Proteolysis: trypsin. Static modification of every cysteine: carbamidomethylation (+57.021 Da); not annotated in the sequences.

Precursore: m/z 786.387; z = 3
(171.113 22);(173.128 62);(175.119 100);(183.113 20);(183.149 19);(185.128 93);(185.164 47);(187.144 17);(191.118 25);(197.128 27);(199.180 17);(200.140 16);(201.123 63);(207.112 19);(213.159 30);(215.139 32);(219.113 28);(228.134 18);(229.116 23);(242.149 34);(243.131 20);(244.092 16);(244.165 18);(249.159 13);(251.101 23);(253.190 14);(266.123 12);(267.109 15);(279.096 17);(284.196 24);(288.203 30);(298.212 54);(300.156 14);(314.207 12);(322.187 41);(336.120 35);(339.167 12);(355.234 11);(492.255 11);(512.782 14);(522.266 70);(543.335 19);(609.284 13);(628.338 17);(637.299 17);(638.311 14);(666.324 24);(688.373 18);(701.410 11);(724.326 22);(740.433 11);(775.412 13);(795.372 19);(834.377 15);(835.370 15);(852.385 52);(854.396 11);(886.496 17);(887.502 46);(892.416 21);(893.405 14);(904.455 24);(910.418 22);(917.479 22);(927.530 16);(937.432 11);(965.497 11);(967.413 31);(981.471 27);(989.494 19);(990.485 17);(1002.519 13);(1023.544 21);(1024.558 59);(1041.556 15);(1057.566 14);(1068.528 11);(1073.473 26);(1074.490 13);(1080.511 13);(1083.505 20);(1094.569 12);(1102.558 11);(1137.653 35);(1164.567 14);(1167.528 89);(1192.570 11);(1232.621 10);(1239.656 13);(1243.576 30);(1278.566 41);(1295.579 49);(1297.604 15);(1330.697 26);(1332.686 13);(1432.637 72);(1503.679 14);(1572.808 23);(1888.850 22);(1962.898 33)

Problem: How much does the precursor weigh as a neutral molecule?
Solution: A neutral mass of 2356.139 Da follows from (m/z − 1.00728) × 3.

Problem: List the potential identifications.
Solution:
1) LALVALDSAAHQSLDQSDAEFR (highly likely, 90%)

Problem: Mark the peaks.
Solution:
  175.119 y1
  322.187 y2
  522.266 y4
  637.299 y5
  724.326 y6
  852.385 y7
  967.413 y8
  1167.528 y10
  1295.579 y11
  1432.637 y12
  1503.679 y13
  185.128 b2
  298.212 b3
  834.377 y7-18
  1278.566 y11-17
  284.196 internal ALV
  300.156 internal ALD
  355.234 internal ALVA

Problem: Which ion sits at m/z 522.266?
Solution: Peak m/z 522.266 -> y4: the last 4 residues (AEFR), charge 1+.